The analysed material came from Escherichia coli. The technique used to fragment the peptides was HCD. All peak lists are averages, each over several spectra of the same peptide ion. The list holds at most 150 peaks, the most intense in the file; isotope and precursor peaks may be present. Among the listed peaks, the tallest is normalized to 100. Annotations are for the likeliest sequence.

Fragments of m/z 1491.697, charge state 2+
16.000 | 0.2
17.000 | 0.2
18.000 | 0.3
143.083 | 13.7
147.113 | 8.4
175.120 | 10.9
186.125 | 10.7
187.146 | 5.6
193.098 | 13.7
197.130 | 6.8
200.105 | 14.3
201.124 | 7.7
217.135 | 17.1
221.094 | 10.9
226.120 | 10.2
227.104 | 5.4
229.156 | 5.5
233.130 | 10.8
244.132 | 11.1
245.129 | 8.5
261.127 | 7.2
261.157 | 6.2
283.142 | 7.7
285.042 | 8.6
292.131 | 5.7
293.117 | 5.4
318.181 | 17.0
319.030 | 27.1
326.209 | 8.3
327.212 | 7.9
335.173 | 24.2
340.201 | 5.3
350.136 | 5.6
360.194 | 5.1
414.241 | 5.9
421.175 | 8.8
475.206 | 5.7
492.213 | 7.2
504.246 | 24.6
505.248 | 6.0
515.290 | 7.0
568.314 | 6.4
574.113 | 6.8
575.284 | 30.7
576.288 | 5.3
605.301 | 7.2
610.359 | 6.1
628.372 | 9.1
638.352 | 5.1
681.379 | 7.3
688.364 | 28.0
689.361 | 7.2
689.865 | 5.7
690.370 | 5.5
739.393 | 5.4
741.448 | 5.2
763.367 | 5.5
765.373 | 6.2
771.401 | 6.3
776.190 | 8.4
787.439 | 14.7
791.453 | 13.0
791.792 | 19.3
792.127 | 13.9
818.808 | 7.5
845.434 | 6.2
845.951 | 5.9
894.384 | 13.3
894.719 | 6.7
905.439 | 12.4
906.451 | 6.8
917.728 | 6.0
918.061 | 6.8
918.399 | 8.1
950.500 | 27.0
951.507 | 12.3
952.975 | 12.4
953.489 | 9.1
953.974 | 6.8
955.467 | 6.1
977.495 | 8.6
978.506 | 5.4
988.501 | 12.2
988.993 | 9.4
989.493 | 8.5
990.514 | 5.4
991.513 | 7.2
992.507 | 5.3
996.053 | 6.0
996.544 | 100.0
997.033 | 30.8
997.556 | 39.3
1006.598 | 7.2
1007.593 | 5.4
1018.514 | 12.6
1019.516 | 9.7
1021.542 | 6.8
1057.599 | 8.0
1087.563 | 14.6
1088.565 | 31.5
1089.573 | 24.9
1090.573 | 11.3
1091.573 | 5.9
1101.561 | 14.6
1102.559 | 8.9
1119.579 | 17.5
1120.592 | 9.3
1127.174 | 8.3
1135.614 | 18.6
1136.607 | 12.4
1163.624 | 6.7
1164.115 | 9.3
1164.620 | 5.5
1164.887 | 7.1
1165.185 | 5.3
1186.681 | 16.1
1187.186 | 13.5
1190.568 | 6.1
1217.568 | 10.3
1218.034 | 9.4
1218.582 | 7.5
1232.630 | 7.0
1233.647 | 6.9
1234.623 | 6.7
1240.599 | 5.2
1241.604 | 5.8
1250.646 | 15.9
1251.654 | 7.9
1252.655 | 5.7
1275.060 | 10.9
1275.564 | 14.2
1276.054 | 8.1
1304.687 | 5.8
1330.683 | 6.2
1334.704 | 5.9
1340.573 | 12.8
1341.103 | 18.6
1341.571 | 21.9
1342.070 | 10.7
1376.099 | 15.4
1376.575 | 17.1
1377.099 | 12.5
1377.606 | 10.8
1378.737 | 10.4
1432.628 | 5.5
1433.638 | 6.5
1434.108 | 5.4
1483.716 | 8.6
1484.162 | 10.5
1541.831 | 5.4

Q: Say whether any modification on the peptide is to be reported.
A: Yes. Reportable: oxidation on M6 and carbamidomethylation on C8.

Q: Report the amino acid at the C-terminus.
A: Residue: lysine (K).

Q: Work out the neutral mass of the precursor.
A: From (m/z − 1.00728) × 2 we get 2981.379 Da.

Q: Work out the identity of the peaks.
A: 147.11 [y1 +K], 261.16 [y2 +N], 318.18 [y3 +G], 504.25 [y5 +GE], 575.28 [y6 +A], 688.36 [y7 +L], 787.44 [y8 +V], 950.50 [y9 +Y], 1135.61 [y11 +GK], 1250.65 [y12 +D], 1378.74 [y13 +K], 1541.83 [y14 +Y], 771.40 [y14^2], 952.98 [y17^2 +SEF], 988.50 [y18^2 +A], 244.13 [y2-17], 1232.63 [y12-18], 1377.61 [b13-64], 201.12 [a2], 505.25 [y5+i], 576.29 [y6+i], 689.36 [y7+i], 690.37 [y7+2i], 951.51 [y9+i], 953.49 [y17^2+i], 953.97 [y17^2+2i], 988.99 [y18^2+i], 989.49 [y18^2+2i], 1136.61 [y11+i], 1233.65 [y12-18+i], 1251.65 [y12+i], 1252.66 [y12+2i]

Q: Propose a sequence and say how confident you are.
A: DITLAM(ox)DC(cam)AASEFYKDGKYVLAGEGNK
Est. probability: 99%
Competing matches: none

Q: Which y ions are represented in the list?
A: y1, y2, y3, y5, y6, y7, y8, y9, y11, y12, y13, y14, y17 and y18.

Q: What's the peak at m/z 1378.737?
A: The ion y13 gives the peak at m/z 1378.737; it corresponds to the last 13 residues (KDGKYVLAGEGNK), charge 1+.

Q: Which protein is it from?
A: Enolase (eno, P0A6P9), residues 240 to 266.